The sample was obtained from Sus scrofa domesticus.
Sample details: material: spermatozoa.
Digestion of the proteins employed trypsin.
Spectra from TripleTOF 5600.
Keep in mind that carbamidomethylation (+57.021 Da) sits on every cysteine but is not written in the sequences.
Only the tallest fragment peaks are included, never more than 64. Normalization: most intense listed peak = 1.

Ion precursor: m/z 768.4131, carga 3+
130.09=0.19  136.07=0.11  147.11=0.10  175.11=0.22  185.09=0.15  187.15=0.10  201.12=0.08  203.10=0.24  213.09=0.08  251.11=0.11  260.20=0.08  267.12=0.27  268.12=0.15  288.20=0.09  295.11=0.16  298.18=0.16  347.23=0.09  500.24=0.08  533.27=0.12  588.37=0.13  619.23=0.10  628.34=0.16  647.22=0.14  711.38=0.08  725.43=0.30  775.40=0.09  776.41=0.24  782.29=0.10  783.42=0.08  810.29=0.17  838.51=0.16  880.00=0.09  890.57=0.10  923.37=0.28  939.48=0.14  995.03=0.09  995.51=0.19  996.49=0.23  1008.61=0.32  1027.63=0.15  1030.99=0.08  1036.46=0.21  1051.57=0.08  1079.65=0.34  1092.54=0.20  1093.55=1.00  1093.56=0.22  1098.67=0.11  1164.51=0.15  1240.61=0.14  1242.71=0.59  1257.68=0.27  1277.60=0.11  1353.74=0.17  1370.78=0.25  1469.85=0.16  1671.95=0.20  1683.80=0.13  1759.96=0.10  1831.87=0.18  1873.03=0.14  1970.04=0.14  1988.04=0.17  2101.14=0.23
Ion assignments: 130.09 = y_1-17 | 136.07 = imm. Y | 147.11 = y_1 | 175.11 = a_2 | 185.09 = b_2-18 | 203.10 = b_2 | 298.18 = b_3-18 | 347.23 = y_3 | 588.37 = y_5 | 725.43 = y_6 | 838.51 = y_7 | 880.00 = y_16(2+) | 1008.61 = y_9 | 1079.65 = y_10 | 1242.71 = y_11 | 1277.60 = b_12-18 | 1353.74 = y_12-17 | 1370.78 = y_12 | 1469.85 = y_13 | 1671.95 = y_15 | 1873.03 = y_17 | 1970.04 = y_18-18 | 1988.04 = y_18 | 2101.14 = y_19
Matches: {"TTLDNSTTVQYAGLLHQLTVK": 0.99}
Formula: C101H167N27O34; Mass error: +0.3 ppm; Cleavages seen: 15 of 20; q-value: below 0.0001; Protein: Dynein light chain roadblock-type 2 (DYNLRB2, A0A8D0JX90); Residues: 32-52; Species: Sus scrofa; Observed mass: 2302.217 Da; Residues whose order the peaks leave open: G13-L14, Q17-L18, T19-V20